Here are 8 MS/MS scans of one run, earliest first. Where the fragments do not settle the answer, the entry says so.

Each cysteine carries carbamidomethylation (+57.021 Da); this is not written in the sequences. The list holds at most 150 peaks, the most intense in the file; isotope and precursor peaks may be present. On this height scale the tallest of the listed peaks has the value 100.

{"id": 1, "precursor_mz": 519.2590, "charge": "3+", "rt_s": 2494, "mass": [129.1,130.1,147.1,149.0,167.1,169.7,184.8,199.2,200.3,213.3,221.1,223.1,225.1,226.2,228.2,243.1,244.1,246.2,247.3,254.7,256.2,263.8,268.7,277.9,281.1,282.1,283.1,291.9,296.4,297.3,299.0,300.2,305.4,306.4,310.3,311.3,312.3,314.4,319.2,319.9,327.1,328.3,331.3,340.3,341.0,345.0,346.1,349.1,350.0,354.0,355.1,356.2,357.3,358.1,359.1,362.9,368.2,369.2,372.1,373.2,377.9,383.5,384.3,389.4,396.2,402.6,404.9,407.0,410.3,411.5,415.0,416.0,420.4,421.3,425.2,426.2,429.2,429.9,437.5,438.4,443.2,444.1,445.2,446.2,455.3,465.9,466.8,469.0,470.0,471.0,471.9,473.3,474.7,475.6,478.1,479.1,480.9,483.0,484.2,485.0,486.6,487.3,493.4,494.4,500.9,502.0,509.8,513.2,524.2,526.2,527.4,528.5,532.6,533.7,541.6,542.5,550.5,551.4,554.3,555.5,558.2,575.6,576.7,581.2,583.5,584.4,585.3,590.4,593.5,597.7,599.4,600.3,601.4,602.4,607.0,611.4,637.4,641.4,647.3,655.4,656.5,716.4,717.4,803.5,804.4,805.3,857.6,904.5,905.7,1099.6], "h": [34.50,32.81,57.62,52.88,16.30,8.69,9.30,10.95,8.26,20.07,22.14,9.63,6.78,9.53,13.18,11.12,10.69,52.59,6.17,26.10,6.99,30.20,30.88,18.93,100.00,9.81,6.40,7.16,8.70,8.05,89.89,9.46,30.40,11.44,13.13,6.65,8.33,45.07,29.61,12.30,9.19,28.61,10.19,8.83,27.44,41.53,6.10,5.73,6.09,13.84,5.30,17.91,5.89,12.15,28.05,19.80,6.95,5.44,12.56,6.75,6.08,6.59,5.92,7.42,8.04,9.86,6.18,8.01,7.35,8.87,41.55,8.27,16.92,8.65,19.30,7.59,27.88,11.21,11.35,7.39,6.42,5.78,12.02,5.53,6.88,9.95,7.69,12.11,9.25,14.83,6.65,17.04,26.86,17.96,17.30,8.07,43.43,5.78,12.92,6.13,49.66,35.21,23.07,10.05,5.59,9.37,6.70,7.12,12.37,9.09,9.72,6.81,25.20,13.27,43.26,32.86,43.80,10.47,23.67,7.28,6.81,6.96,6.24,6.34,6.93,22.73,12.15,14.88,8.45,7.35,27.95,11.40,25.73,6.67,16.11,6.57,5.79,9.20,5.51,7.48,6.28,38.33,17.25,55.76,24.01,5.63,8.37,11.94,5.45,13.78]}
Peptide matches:
1. RKAS(ph)ETSDQNIVK, 98%
Marked peaks: y1 = 147.1, y2 = 246.2, y4 = 473.3, y5 = 601.4, y6 = 716.4, y7 = 803.5, y8 = 904.5, b3 = 356.2, b7^3+ = 281.1, b8^2+ = 478.1, b10^2+ = 599.4, y2-H2O = 228.2, y4-H2O = 455.3, b4-H3PO4 = 425.2, b4-H3PO4^2+ = 213.3, b5-H3PO4 = 554.3, b6-H3PO4 = 655.4, b8-H3PO4^2+ = 429.2, b9-H3PO4^2+ = 493.4, b10-H3PO4^2+ = 550.5, b11-H3PO4^2+ = 607.0, a1 or y1-H2O = 129.1, prec-H3PO4^3+ = 486.6, b3 isotope = 357.3, b4-H3PO4 isotope = 426.2, b5-H3PO4 isotope = 555.5, y5 isotope = 602.4, y6 isotope = 717.4, y7 isotope = 804.4, y8 isotope = 905.7

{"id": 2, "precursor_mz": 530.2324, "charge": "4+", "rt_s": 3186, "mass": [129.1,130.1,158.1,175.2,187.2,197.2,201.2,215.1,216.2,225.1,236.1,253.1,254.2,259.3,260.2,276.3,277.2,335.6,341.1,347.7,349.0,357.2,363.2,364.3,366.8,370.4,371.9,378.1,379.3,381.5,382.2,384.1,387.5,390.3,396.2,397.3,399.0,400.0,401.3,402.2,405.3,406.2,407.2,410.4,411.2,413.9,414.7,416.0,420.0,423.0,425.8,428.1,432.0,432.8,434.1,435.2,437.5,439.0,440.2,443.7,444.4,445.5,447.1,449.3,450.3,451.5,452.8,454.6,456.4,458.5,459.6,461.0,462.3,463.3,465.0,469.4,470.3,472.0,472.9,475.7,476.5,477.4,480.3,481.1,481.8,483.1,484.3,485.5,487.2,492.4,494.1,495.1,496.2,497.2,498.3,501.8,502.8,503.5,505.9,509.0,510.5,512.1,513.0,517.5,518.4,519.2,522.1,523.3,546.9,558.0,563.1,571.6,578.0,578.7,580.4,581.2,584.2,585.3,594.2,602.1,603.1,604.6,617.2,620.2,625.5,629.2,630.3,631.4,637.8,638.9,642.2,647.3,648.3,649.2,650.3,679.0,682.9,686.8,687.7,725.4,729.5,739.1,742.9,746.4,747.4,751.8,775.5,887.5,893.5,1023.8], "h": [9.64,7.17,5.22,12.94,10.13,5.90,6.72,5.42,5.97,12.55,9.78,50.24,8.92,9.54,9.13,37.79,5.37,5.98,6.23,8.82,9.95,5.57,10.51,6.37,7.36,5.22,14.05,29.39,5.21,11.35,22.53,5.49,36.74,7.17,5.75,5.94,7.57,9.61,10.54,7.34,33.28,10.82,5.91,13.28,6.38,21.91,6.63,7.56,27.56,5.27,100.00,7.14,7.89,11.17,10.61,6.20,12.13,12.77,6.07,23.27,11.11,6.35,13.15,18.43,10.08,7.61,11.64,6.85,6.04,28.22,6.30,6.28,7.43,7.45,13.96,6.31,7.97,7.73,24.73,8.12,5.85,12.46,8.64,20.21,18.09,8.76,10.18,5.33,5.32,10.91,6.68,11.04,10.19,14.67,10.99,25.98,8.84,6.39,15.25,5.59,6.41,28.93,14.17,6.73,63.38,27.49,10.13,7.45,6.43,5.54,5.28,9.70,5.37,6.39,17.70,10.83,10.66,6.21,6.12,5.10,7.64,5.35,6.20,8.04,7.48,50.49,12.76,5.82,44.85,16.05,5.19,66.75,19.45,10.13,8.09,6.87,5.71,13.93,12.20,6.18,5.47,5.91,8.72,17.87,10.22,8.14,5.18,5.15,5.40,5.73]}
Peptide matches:
1. DHEAQS(ph)TRDHDVELETR, 70%
2. DHEAQST(ph)RDHDVELETR, 30%
Marked peaks (first sequence): y1 = 175.2, y2 = 276.3, y3 = 405.3, y4 = 518.4, y5 = 647.3, y6 = 746.4, b2 = 253.1, b3 = 382.2, b10^2+ = 629.2, b11^2+ = 686.8, b10-H3PO4^2+ = 580.4, b10-H3PO4^3+ = 387.5, b11-H3PO4^2+ = 637.8, b13-H3PO4^2+ = 751.8, a2 = 225.1, prec-H3PO4^4+ = 505.9, y3 isotope = 406.2, y4 isotope = 519.2, y5 isotope = 648.3, y6 isotope = 747.4

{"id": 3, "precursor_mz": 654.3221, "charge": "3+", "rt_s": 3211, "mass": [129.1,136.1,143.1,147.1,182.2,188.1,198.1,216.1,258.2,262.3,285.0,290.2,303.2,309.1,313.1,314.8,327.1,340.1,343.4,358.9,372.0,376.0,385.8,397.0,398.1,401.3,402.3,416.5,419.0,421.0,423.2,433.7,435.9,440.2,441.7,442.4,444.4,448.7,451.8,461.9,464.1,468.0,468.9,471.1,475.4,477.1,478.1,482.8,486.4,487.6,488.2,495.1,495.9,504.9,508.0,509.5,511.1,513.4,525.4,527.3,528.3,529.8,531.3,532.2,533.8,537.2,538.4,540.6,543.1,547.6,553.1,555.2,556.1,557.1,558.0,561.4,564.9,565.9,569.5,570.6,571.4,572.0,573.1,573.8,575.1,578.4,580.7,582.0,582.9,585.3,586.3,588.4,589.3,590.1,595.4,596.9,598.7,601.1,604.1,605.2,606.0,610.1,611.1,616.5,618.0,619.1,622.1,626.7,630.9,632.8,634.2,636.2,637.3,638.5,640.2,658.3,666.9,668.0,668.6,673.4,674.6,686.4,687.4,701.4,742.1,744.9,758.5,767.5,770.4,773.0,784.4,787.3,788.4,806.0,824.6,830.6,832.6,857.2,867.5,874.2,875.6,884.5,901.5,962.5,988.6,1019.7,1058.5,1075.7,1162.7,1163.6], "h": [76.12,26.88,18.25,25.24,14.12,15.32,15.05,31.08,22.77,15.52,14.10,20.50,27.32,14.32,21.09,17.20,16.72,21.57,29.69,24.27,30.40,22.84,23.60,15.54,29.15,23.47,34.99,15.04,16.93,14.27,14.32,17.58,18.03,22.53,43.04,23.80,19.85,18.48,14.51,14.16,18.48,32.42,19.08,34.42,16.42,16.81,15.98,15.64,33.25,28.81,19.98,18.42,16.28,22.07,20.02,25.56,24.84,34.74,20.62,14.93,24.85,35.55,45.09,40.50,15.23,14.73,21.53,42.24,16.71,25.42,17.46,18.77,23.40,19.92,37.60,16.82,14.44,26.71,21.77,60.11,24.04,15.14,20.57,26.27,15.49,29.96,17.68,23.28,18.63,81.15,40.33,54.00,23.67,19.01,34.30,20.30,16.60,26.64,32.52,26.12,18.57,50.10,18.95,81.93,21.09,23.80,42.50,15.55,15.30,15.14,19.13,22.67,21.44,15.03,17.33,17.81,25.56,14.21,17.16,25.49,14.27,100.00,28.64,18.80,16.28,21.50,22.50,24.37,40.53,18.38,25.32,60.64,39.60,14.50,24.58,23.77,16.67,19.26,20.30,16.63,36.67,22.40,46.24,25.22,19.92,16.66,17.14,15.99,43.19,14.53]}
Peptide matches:
1. KSDSIGLSSSNTTNS(ph)VRK, 98%
Marked peaks: y1 = 147.1, y3 = 402.3, y6 = 784.4, b2 = 216.1, b5 = 531.3, b6 = 588.4, b7 = 701.4, b9 = 875.6, b10 = 962.5, y1-H2O = 129.1, y5-H3PO4 = 585.3, y6-H3PO4 = 686.4, y8-H3PO4 = 901.5, y9-H3PO4 = 988.6, b2-H2O = 198.1, a2 = 188.1, y2 or a3 = 303.2, y11^2+ or b13-H2O^2+ = 630.9, prec-H3PO4^3+ = 622.1, y5-H3PO4 isotope = 586.3, b6 isotope = 589.3

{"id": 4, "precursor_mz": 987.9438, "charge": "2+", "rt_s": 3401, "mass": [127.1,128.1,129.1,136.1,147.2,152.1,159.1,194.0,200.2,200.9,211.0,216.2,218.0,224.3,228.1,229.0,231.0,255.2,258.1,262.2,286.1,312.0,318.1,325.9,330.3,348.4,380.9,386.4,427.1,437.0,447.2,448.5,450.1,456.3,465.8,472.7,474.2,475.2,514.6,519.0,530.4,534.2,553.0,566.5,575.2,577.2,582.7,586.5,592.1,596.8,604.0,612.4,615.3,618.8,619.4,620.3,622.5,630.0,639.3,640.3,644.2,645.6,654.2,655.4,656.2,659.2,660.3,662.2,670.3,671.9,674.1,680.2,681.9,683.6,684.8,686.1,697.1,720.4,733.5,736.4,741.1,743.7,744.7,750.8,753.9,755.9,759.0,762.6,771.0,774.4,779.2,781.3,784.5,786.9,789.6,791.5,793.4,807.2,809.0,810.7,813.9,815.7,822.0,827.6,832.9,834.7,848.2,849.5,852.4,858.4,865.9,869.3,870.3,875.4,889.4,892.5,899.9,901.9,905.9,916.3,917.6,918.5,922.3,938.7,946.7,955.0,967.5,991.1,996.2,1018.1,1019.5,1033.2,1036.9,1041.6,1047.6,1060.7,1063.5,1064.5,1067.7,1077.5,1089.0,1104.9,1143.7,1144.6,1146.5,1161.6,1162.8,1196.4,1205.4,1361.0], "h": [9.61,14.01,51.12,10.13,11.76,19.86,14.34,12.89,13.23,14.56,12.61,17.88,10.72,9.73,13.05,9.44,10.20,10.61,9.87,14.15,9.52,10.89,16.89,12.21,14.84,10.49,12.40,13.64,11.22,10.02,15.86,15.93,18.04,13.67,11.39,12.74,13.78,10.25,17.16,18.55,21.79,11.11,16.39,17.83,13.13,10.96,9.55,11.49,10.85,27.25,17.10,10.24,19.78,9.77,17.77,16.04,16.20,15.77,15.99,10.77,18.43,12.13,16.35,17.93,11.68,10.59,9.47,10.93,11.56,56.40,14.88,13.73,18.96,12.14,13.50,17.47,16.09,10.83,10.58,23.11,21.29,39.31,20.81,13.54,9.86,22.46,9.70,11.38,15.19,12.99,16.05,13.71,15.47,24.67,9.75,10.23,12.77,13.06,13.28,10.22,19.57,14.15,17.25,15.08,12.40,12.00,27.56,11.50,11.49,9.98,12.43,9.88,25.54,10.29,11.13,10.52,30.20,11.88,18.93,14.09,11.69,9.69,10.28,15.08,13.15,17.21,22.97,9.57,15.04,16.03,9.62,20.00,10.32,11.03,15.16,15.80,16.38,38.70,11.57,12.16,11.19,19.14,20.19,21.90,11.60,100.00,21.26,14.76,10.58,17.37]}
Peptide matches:
1. SKTS(ph)AQMPPPHENIDDK, 55%
2. S(ph)KTSAQMPPPHENIDDK, 25%
3. SKT(ph)SAQMPPPHENIDDK, 20%
Marked peaks (first sequence): y1 = 147.2, y2 = 262.2, y6 = 733.5, y7 = 870.3, y8 = 967.5, y9 = 1064.5, y10 = 1161.6, b2 = 216.2, b13^2+ = 743.7, y1-H2O = 129.1, a6 = 655.4, y10 isotope = 1162.8

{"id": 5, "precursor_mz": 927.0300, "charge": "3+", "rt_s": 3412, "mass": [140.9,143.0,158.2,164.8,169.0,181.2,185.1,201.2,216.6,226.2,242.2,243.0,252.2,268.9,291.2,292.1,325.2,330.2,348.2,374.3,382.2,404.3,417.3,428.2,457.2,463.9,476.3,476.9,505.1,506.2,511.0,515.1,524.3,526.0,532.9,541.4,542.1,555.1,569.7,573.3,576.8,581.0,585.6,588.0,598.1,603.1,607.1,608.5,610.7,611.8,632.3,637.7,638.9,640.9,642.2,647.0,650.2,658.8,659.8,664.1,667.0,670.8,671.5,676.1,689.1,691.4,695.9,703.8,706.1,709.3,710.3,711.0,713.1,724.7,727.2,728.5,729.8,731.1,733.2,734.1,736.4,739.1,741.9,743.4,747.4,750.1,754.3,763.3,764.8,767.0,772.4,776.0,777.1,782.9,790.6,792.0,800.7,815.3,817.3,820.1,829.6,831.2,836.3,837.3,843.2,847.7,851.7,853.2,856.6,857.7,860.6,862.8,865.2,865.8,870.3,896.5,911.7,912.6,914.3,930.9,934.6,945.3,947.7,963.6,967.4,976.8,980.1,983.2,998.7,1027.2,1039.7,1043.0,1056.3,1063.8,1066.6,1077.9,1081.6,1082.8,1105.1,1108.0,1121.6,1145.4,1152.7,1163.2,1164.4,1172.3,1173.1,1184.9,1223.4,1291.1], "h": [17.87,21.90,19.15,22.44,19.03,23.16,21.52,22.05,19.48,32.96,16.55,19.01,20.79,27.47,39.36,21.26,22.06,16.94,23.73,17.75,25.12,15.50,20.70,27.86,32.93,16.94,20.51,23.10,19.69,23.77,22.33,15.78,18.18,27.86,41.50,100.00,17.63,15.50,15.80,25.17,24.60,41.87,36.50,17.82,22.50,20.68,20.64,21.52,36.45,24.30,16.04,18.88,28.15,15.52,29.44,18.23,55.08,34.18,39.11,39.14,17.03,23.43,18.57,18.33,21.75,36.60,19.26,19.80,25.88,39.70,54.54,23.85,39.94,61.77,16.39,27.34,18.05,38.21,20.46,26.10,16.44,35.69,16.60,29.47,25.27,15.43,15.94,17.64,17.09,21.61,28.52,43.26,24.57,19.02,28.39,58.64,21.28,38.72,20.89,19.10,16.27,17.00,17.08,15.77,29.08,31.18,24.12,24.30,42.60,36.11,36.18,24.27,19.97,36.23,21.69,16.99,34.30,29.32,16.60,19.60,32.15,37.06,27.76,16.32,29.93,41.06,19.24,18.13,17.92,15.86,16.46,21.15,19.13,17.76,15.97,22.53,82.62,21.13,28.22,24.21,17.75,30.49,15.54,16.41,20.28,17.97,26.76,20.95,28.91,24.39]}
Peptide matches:
1. EVHS(ph)SSDEESDDDDAPQEEGLHSGK, 60%
2. EVHSS(ph)SDEESDDDDAPQEEGLHSGK, 20%
3. EVHSSS(ph)DEESDDDDAPQEEGLHSGK, 15%
Marked peaks (first sequence): y3 = 291.2, y4 = 428.2, y5 = 541.4, y8 = 856.6, y10 = 1081.6, y11 = 1152.7, b8^2+ = 476.3, b18^2+ = 1027.2, b3-H2O = 348.2, a2 = 201.2, y10 isotope = 1082.8

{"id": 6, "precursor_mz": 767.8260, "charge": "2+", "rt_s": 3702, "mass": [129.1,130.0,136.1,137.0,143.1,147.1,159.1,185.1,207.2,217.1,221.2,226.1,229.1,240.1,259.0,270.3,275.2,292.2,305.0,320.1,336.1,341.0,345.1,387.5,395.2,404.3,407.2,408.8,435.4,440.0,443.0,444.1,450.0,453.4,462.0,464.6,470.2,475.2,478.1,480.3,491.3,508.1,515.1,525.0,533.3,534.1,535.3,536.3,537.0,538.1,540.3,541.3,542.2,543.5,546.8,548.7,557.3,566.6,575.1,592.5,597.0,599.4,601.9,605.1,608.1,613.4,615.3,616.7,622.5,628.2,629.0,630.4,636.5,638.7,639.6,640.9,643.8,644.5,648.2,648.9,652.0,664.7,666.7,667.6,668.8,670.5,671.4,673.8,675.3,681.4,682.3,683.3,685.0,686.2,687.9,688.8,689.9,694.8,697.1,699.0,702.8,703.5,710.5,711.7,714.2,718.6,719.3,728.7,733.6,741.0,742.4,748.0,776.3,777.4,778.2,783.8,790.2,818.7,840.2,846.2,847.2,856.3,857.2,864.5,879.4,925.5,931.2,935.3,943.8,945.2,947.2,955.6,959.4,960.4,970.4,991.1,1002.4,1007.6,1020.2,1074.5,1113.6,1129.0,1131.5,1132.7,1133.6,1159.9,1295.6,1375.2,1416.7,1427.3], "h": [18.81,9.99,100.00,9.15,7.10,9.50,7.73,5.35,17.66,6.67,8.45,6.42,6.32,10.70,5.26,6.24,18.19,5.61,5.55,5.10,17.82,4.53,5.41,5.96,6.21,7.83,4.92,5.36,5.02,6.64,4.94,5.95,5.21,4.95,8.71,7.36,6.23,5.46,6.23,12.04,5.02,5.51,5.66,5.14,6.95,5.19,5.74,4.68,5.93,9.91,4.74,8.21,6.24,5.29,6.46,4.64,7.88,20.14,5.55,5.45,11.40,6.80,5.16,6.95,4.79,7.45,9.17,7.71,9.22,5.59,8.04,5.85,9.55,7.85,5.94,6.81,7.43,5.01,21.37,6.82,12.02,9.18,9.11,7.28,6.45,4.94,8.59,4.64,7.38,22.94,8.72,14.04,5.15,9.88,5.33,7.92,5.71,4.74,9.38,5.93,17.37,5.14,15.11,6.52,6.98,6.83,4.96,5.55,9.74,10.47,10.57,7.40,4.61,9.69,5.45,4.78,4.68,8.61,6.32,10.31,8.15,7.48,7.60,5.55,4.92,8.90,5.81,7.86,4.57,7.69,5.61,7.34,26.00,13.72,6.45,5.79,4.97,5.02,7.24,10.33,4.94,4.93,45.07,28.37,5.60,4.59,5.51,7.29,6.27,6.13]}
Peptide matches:
1. AAYGDIS(ph)DEEEKK, 99%
Marked peaks: y1 = 147.1, y2 = 275.2, y3 = 404.3, y4 = 533.3, y6 = 777.4, y10^2+ = 615.3, b2 = 143.1, b5 = 478.1, b9 = 1002.4, y1-H2O = 129.1, y7-H3PO4 = 846.2, y8-H3PO4 = 959.4, y8-H3PO4^2+ = 480.3, y9-H3PO4 = 1074.5, y12-H3PO4^2+ = 683.3, b4-H2O = 345.1, y10-H3PO4 or b10 = 1131.5, immonium Y = 136.1, y6 isotope = 778.2, y8-H3PO4 isotope = 960.4

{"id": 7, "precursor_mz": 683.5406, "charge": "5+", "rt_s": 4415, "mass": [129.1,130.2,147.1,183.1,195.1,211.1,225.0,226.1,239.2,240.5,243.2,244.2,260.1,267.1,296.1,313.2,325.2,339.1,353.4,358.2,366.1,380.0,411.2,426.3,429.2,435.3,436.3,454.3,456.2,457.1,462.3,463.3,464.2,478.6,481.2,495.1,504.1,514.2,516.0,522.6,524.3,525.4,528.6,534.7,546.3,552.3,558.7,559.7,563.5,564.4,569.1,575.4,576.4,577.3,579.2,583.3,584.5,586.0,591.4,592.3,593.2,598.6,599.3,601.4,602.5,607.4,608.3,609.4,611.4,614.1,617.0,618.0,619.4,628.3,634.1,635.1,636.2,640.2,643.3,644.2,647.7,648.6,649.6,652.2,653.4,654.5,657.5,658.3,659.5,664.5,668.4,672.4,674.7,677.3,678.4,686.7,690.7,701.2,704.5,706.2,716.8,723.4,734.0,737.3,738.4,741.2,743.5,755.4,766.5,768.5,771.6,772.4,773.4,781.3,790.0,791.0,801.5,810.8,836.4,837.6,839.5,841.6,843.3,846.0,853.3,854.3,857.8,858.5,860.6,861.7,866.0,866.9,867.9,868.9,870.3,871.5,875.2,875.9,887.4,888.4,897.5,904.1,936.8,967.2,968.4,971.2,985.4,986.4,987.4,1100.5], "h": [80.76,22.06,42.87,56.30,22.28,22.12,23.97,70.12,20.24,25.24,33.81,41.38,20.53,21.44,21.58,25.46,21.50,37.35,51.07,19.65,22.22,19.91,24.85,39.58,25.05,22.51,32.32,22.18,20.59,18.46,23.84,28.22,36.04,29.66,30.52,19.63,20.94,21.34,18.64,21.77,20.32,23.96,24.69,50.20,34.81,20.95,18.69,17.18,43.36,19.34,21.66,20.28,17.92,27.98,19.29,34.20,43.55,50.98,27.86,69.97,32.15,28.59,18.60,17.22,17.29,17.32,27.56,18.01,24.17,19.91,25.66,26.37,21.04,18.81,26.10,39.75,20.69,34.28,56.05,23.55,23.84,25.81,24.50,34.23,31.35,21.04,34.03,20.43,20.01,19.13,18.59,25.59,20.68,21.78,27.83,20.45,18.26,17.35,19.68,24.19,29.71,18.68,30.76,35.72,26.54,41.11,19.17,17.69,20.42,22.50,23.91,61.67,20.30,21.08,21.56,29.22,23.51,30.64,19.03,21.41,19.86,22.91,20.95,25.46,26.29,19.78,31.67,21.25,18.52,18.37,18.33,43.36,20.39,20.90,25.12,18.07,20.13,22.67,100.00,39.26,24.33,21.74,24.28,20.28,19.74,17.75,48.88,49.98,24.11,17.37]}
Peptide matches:
1. QQSHQPQVLHHQTSLKPIQNVDEGCIS(ph)PK, 99%
Marked peaks: y1 = 147.1, y2 = 244.2, y3 = 411.2, y4 = 524.3, y6 = 741.2, y7 = 870.3, y8 = 985.4, b4 = 481.2, b6 = 706.2, y2-H2O = 226.1, y3-H3PO4 = 313.2, y4-H3PO4 = 426.3, y6-H3PO4 = 643.3, y7-H3PO4 = 772.4, y8-H3PO4 = 887.4, y9-H3PO4 = 986.4, y10-H3PO4 = 1100.5, y1-H2O or b2^2+ = 129.1, b10^2+ or b5-NH3 = 592.3, y6-H3PO4 isotope = 644.2, y7-H3PO4 isotope = 773.4, y8-H3PO4 isotope = 888.4, y9-H3PO4 isotope = 987.4

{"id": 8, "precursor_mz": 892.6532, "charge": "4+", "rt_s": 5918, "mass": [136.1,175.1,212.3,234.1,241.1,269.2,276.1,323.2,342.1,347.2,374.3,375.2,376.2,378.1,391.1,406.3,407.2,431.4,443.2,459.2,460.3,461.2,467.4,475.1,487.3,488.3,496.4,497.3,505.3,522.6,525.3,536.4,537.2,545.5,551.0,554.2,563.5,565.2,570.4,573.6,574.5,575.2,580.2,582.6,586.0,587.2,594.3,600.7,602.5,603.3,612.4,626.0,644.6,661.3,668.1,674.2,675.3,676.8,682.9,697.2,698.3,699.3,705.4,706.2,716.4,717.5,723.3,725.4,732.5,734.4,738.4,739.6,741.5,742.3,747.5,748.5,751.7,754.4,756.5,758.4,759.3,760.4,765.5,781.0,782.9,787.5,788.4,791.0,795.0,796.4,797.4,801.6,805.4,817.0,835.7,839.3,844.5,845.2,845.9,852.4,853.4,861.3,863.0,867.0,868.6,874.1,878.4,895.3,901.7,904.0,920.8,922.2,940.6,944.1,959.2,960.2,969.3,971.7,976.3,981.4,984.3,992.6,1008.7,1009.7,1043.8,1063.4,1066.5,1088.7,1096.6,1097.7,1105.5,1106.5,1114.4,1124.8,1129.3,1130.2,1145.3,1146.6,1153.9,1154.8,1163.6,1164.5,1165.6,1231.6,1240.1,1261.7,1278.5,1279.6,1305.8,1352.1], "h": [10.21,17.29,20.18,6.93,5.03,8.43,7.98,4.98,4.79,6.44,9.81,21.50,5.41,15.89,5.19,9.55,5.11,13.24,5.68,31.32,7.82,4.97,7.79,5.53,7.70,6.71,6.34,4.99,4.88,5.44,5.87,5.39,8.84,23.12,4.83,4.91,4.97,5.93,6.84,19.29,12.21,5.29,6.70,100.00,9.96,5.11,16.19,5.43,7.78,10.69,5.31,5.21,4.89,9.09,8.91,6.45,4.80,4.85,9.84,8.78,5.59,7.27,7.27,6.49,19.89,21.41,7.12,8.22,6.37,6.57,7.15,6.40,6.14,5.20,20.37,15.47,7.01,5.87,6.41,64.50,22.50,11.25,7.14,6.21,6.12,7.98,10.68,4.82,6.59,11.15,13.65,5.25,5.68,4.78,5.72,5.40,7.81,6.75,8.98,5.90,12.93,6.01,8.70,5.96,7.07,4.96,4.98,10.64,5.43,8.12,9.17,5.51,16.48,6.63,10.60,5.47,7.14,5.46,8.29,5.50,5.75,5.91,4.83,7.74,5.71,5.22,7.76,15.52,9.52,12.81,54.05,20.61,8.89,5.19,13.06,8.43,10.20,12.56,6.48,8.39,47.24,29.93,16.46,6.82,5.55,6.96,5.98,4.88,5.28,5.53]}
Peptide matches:
1. RART(ph)LS(ph)NPNDFQEPNYLLDPGNHPSDHFR, 98%
Marked peaks: y1 = 175.1, y3 = 459.2, y5 = 661.3, y6 = 758.4, y7 = 895.3, y9 = 1066.5, y10 = 1163.6, y10^2+ = 582.6, y11 = 1278.5, y27^3+ = 1114.4, b4 = 565.2, b7 = 959.2, b9^2+ = 586.0, y10-NH3 = 1146.6, y28-H3PO4^3+ = 1105.5, b4-H3PO4 = 467.4, b6-H3PO4^2+ = 374.3, b7-H3PO4 = 861.3, b7-H3PO4^2+ = 431.4, b10-H3PO4^2+ = 594.3, b11-H3PO4^2+ = 668.1, b13-H3PO4^2+ = 796.4, b18-H3PO4^2+ = 1096.6, a4 or b9-H3PO4^2+ = 537.2, immonium Y = 136.1, y3 isotope = 460.3, y6 isotope = 759.3, b7 isotope = 960.2, y10 isotope = 1164.5, y11 isotope = 1279.6

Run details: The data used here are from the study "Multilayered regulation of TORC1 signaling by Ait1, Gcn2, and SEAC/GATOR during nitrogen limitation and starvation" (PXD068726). Organism of origin: Saccharomyces cerevisiae. The study examines how the TORC1 regulators Ait1, Gcn2 and SEAC/GATOR tune TORC1 signalling in budding yeast as cells shift from glutamine to proline medium and then to complete nitrogen starvation. Phosphoproteomics, with total protein measured from the enrichment flow-through, is compared across mutant strains and nitrogen conditions. For digestion, trypsin was used. Acquired on Orbitrap Fusion Lumos. Fragment tolerance: 0.5 m/z.